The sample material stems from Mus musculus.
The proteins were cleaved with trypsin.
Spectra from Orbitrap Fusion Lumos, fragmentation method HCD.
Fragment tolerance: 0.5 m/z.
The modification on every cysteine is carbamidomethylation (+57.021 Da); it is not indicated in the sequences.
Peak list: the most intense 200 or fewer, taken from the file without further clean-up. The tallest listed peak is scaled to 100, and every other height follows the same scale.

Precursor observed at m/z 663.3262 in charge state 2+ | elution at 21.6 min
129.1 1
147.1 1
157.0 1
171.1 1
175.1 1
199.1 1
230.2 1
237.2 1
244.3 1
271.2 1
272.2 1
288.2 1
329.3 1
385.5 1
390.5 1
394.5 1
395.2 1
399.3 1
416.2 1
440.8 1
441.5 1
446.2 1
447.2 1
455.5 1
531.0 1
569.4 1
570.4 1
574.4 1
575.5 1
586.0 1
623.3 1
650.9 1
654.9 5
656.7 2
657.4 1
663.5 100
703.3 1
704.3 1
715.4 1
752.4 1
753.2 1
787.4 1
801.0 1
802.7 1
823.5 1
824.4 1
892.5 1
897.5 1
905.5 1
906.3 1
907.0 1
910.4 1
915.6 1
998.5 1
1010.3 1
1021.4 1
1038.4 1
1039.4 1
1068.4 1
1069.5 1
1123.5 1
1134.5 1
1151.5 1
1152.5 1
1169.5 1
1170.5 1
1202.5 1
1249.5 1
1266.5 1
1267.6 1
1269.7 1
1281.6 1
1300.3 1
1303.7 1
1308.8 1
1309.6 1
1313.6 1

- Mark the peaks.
  y(1)+ +R at 175.1 | y(2)+ +L at 288.2 | y(3)+ +Q at 416.2 | y(5)+ +AS at 574.4 | y(6)+ +E at 703.3 | y(8)+ +SD at 905.5 | y(9)+ +Y at 1068.4 | y(10)+ +T at 1169.5 | b(5)+ at 623.3 | b(6)+ +E at 752.4 | b(7)+ +A at 823.5 | b(8)+ +S at 910.4 | b(9)+ +Q at 1038.4 | b(10)+ +L at 1151.5 | y(1)-H2O+ at 157.0 | y(2)-NH3+ at 271.2 | y(3)-NH3+ at 399.3 | b(8)-H2O+ at 892.5 | a(1)+ at 129.1 | a(2)+ at 230.2 | a(10)+ at 1123.5 | y(6)+ isotope at 704.3 | b(9)+ isotope at 1039.4 | y(10)+ isotope at 1170.5

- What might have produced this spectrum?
  RTYSDEASQLR
Posterior probability: 0.99

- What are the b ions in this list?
  b5, b6, b7, b8, b9 and b10.

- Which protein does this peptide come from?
  Rab11 family-interacting protein 5 (Rab11fip5, Q8R361), residues 304 to 314.